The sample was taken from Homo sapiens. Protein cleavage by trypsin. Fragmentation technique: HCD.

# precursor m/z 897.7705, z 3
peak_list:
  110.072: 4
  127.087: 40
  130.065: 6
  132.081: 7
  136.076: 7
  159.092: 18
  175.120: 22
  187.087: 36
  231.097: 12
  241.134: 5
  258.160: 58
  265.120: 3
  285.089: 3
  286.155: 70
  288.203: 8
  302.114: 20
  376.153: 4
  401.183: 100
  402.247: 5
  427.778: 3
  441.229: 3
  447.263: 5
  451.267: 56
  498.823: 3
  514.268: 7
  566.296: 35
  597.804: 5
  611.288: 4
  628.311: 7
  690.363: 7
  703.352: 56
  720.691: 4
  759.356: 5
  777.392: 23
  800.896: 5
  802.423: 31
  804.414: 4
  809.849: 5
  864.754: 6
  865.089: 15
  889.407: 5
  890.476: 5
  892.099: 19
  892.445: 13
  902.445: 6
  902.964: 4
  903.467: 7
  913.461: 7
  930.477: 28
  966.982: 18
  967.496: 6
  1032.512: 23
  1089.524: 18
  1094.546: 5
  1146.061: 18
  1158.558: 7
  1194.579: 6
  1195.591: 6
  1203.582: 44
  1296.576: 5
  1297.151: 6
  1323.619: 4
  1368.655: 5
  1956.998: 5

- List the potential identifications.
  VWDLNMENRPIETYQVHDYLR (high, 99%)

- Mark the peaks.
  110.072  imm. H
136.076  imm. Y
159.092  imm. W
175.120  y1
231.097  int. ET
258.160  a2
265.120  int. TY
286.155  b2
288.203  y2
302.114  int. WD
401.183  b3
451.267  y3
514.268  b4
566.296  y4
597.804  y9^2+
611.288  b5-NH3
628.311  b5
703.352  y5
759.356  b6
802.423  y6
864.754  y20^3+
865.089  y20^3+ 13C
892.099  precursor-NH3^3+
902.445  y14^2+
913.461  y7-NH3
930.477  y7
966.982  y15^2+
1032.512  y16^2+
1089.524  y17^2+
1146.061  y18^2+
1158.558  b9
1194.579  y9
1195.591  y9 13C
1203.582  y19^2+
1323.619  y10
1368.655  b11